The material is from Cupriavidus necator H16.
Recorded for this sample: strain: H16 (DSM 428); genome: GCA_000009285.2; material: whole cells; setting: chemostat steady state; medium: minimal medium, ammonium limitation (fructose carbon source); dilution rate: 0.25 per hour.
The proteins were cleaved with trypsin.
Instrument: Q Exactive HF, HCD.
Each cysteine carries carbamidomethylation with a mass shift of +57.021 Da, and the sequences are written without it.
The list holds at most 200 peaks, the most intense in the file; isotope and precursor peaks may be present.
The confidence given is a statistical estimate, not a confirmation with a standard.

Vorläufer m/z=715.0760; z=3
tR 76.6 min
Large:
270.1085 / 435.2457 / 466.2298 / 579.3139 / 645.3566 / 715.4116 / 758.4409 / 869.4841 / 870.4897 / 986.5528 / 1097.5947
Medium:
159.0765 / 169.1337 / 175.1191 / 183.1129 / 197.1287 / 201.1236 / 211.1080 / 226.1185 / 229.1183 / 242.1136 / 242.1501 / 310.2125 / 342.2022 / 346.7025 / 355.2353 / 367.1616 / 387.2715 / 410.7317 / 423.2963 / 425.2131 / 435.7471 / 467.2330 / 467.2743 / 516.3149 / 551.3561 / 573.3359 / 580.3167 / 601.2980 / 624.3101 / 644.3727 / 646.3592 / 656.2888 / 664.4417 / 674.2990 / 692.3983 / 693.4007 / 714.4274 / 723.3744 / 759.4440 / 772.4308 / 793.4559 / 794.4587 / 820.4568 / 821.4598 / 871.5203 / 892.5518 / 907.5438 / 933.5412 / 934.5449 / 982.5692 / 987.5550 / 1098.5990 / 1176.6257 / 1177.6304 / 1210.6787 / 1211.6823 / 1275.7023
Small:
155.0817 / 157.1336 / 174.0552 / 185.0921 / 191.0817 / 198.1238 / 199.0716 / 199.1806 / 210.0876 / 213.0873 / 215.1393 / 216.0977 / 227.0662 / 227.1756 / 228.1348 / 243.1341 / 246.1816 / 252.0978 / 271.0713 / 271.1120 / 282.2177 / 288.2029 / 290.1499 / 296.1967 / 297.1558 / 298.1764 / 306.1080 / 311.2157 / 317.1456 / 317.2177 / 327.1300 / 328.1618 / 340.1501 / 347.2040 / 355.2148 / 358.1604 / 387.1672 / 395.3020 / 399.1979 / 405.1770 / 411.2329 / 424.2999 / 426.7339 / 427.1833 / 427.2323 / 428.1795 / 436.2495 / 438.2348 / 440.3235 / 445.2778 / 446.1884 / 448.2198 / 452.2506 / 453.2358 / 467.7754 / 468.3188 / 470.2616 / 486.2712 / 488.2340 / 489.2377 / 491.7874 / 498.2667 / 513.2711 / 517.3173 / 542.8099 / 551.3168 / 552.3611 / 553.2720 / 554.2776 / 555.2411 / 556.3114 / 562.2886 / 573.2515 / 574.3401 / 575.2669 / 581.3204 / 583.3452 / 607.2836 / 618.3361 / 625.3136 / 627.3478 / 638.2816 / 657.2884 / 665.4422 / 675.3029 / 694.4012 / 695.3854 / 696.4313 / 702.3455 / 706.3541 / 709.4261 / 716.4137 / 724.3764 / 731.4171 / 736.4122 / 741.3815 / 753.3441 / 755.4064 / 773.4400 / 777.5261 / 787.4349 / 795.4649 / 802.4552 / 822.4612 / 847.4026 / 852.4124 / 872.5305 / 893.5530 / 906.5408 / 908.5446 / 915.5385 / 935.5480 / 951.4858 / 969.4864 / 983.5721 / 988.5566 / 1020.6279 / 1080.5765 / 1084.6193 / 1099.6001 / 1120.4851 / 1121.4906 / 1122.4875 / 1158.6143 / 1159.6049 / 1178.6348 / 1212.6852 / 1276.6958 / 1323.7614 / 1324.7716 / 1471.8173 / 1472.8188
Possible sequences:
1. [Delta:H(2)C(2)]-DQPVILQLLDLPQAQQAVK: 0.90
Modified residues: an acetaldehyde adduct on the N-terminus; Calculated monoisotopic mass: 2142.2049 Da; Error: +0.6 ppm; Bond coverage: 16 of 18; From protein: Malate dehydrogenase (mdh, Q0K8F5); Position in protein: 34-52; Species: Cupriavidus necator; Stretches of unproven order: D1-Q2, V18-K19
Annotation:
mz,ion
246.18,y2
317.22,y3
445.28,y4
573.34,y5
644.37,y6
772.43,y7
869.48,y8
435.25,y8^2
982.57,y9
491.79,y9^2
1097.59,y10
1210.68,y11
1323.76,y12
270.11,b2
367.16,b3
466.23,b4
579.31,b5
692.40,b6
820.46,b7
933.54,b8
556.31,y5-NH3
627.35,y6-NH3
755.41,y7-NH3
426.73,y8-NH3^2
1080.58,y10-NH3
252.10,b2-H2O
448.22,b4-H2O
562.29,b5-NH3
915.54,b8-H2O
242.11,a2
438.23,a4
551.32,a5
169.13,internal PV-CO
197.13,internal PV
198.12,internal QP-CO
199.18,internal IL-CO
201.12,internal LD-CO
226.12,internal QP
227.18,internal IL
229.12,internal LD
242.15,internal LQ
297.16,internal PQA
310.21,internal PVI
328.16,internal QAQ
342.20,internal LLD
355.24,internal ILQ
399.20,internal AQQA
423.30,internal PVIL
425.21,internal PQAQ
427.23,internal QQAV
468.32,internal ILQL
470.26,internal QLLD
551.36,internal PVILQ
553.27,internal PQAQQ
624.31,internal PQAQQA
664.44,internal PVILQL
271.11,b2 13C
311.22,internal PVI 13C
424.30,internal PVIL 13C
435.75,y8^2 13C
436.25,y8^2 13C2
467.23,b4 13C
552.36,internal PVILQ 13C
554.28,internal PQAQQ 13C
574.34,y5 13C
580.32,b5 13C
581.32,b5 13C2
625.31,internal PQAQQA 13C
665.44,internal PVILQL 13C
693.40,b6 13C
694.40,b6 13C2
773.44,y7 13C
821.46,b7 13C
822.46,b7 13C2
870.49,y8 13C
934.54,b8 13C
935.55,b8 13C2
983.57,y9 13C
1098.60,y10 13C
1099.60,y10 13C2
1211.68,y11 13C
1212.69,y11 13C2
1324.77,y12 13C